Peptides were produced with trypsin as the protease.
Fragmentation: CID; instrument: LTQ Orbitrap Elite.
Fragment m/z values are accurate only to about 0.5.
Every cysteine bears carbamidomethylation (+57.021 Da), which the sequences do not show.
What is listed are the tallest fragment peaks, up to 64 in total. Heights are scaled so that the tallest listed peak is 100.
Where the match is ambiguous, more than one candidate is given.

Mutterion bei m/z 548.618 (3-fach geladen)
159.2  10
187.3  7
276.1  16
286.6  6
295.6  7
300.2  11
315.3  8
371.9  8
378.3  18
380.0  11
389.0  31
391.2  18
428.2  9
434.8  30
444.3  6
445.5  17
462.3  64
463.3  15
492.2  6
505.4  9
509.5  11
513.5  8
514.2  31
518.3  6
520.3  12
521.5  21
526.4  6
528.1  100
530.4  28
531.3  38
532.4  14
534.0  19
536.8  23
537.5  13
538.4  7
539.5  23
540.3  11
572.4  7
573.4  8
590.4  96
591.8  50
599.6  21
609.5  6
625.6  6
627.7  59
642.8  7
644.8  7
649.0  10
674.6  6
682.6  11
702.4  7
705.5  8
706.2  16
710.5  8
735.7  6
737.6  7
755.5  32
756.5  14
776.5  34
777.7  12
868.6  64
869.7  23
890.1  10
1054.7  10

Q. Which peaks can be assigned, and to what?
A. {"159.2": "imm W", "276.1": "y2", "300.2": "b3", "378.3": "b7(2+)", "389.0": "y6(2+)", "391.2": "y3", "434.8": "b8(2+)", "444.3": "y4-18", "445.5": "y7(2+)", "462.3": "y4", "463.3": "y4 13C", "509.5": "y8(2+)", "528.1": "b9(2+)", "572.4": "y5-18", "573.4": "y5-17", "590.4": "y5", "591.8": "b10(2+)", "609.5": "b6-18", "627.7": "b11(2+)", "735.7": "b13(2+)", "737.6": "b7-18", "755.5": "b7", "756.5": "b7 13C", "776.5": "y6", "777.7": "y6 13C", "868.6": "b8", "869.7": "b8 13C", "1054.7": "b9"}

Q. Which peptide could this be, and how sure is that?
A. TPTDLVQLWQADTR
Reliability: 99%

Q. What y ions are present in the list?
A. y2, y3, y4, y5, y6, y7 and y8.

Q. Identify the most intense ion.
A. m/z 528.1 is labelled b9(2+), which refers to the first 9 residues (TPTDLVQLW), charge 2+.

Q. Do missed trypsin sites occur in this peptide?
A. None.